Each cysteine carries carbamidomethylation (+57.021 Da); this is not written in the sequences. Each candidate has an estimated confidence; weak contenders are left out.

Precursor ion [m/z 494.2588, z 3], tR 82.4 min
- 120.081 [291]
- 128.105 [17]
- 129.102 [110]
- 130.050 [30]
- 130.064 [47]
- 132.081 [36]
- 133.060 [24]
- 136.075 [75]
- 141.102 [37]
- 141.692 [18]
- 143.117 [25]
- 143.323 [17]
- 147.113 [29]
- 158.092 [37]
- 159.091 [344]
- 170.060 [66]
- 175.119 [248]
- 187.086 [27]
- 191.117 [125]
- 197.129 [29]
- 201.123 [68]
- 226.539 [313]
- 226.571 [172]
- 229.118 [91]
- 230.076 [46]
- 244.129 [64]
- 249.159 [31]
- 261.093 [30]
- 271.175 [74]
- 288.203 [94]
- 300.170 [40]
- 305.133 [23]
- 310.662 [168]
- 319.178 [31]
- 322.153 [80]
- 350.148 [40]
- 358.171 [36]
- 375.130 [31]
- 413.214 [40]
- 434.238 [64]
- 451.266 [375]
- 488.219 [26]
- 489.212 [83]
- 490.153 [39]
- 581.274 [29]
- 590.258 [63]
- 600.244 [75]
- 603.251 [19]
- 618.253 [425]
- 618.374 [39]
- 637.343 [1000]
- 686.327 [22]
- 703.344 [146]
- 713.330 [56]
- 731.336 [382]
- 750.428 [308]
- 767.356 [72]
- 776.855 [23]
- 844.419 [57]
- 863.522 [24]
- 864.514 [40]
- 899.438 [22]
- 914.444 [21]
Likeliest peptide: KDGGMEIIWYLR
Certainty: 50%
Close rivals: KDGGMEIIWYIR (50%)
Leucine and isoleucine cannot be told apart here.
Measured neutral mass: 1479.755 Da
Fragment annotation for the leading candidate: y4 = 637.343; b6 = 618.253; b7 = 731.336; y3 = 451.266; imm(W) = 159.091; y5 = 750.428; y1 = 175.119; y4-NH3++ = 310.662; a7 = 703.344; y2 = 288.203; b5 = 489.212; WY-CO internal = 322.153; imm(Y) = 136.075; b6-H2O = 600.244; y2-NH3 = 271.175; y3-NH3 = 434.238; b2 = 244.129; a6 = 590.258; b8 = 844.419; b7-H2O = 713.330; DGG internal = 230.076; y10+++ = 413.214; WY internal = 350.148; IW internal = 300.170; y1-NH3 = 158.092; b4 = 358.171; y4++ = 319.178; GGME internal = 375.130

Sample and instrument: Sample species: Fervidobacterium changbaicum. Conditions of this sample: strain: CBS-1; genome: CP026721. Protein cleavage by trypsin. The instrument was Orbitrap Exploris 480.